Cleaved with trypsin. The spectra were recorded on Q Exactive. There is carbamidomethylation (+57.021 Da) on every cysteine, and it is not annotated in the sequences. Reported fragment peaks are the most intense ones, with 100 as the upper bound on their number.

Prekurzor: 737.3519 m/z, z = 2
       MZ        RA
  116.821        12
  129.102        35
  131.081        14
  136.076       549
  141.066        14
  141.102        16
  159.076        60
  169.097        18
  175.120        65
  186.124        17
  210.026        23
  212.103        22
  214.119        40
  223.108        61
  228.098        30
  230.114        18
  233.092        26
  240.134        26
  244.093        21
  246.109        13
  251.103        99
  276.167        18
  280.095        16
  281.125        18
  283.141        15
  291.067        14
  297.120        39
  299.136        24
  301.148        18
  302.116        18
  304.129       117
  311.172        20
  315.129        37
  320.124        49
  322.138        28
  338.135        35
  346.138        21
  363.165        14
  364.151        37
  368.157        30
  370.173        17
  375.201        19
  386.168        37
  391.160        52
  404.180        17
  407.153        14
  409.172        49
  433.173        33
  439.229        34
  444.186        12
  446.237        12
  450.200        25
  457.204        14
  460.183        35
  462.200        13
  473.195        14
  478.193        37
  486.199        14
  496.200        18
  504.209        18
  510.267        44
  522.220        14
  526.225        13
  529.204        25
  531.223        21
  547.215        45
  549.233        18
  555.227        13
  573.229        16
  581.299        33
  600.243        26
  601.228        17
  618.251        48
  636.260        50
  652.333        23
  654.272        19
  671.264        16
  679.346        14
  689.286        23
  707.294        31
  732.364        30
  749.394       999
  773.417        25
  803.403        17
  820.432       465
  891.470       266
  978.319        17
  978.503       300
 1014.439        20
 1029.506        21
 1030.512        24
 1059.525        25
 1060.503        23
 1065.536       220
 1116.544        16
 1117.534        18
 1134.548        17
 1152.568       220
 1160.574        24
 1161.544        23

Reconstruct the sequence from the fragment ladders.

Precursor m/z = 737.3519, charge = 2+, neutral mass = 1472.689 Da.

y ladder from the C-terminus, baseline water + proton = 19.018:
y1 175.120: +156.102 = R
y2 276.167: +101.047 = T
y3 439.229: +163.062 = Y
y4 510.267: +71.038 = A
y5 581.299: +71.032 = A
y6 652.333: +71.034 = A
y7 749.394: +97.061 = P
y8 820.432: +71.038 = A
y9 891.470: +71.038 = A
y10 978.503: +87.033 = S
y11 1065.536: +87.033 = S
y12 1152.568: +87.032 = S
Remainder from the last y ion to MH+: 321.13 = a gap (residues unknown)

The b ladder begins at 1.007 (a proton) and is read from the N-terminus:
b2 159.076: +158.069 = maybe A + S, or G + T; order not shown
b3 322.138: +163.062 = Y
b4 409.172: +87.034 = S
b5 496.200: +87.028 = S
b7 654.272: +158.072 = maybe A + S, or G + T; order not shown

Together the steps give (158.069 Da)YSSSAAPAAAYTR, with each open stretch written as its mass.

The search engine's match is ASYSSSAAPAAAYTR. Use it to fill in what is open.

158.069 Da is AS, whose residues add up to 158.069.
Peptide mass: 1472.690 Da (calculated).

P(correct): 0.99
Fragment ions: 131.081 = a2; 136.076 = imm. Y; 141.066 = b2-H2O; 141.102 = int AP-CO; 159.076 = b2; 169.097 = int AP; 175.120 = y1; 212.103 = int SAA-H2O; 214.119 = int AAA; 223.108 = int SY-CO; 228.098 = int SSA-H2O; 230.114 = int SAA; 233.092 = int SY-H2O; 240.134 = int AAP; 246.109 = int SSA; 251.103 = int SY; 276.167 = y2; 304.129 = b3-H2O; 311.172 = int AAPA; 320.124 = int SYS-H2O; 322.138 = b3; 338.135 = int SYS; 375.201 = y7(2+); 391.160 = b4-H2O; 409.172 = b4; 439.229 = y3; 446.237 = y9(2+); 478.193 = b5-H2O; 496.200 = b5; 510.267 = y4; 581.299 = y5; 636.260 = b7-H2O; 652.333 = y6; 654.272 = b7; 707.294 = b8-H2O; 732.364 = y7-NH3; 749.394 = y7; 803.403 = y8-NH3; 820.432 = y8; 891.470 = y9; 978.503 = y10; 1065.536 = y11; 1134.548 = y12-H2O; 1152.568 = y12